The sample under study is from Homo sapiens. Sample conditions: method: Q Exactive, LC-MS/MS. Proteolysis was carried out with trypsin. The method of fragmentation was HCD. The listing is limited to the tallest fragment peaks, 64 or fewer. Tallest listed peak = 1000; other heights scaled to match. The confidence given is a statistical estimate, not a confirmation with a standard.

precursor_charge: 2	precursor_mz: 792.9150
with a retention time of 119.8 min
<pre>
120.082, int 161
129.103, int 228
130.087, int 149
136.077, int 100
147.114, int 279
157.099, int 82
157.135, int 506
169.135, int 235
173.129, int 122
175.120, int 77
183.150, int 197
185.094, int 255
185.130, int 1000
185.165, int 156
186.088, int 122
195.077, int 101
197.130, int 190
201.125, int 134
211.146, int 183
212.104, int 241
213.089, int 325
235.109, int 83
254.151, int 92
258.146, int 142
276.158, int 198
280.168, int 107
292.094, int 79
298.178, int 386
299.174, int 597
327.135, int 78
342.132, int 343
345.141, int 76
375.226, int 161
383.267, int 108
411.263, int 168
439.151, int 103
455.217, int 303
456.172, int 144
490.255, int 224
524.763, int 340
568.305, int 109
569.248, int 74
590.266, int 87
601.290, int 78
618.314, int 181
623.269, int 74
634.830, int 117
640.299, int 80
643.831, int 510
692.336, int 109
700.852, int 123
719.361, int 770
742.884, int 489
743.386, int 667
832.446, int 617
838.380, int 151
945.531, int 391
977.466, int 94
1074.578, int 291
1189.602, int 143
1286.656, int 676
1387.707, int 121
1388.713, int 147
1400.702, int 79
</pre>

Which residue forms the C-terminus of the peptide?
K, lysine.

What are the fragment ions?
147.114 [y1 +K], 276.158 [y2 +E], 375.226 [y3 +V], 490.255 [y4 +D], 618.314 [y5 +Q], 719.361 [y6 +T], 832.446 [y7 +L], 945.531 [y8 +L], 1074.578 [y9 +Q[Deamidated]], 1189.602 [y10 +D], 1286.656 [y11 +P], 643.831 [y11^2], 1400.702 [y12 +N], 700.852 [y12^2], 185.130 [b2 +IA], 299.174 [b3 +N], 640.299 [b6 +PDQ[Deamidated]], 129.103 [y1-H2O], 130.087 [y1-NH3], 258.146 [y2-H2O], 601.290 [y5-NH3], 634.830 [y11-H2O^2], 692.336 [y12-NH3^2], 623.269 [b6-NH3], 157.135 [a2], 185.094 [int PD-CO], 186.088 [int AN], 212.104 [int NP], 213.089 [int PD], 342.132 [int PDQ[Deamidated]], 345.141 [int TQD], 455.217 [int PDQ[Deamidated]L], 568.305 [int PDQ[Deamidated]LL]

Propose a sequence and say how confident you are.
IANPDQ[Deamidated]LLTQDVEK
Certainty: secure

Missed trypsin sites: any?
No site was missed.

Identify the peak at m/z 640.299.
m/z 640.299 is due to b6, that is, the first 6 residues (IANPDQ), charge 1+.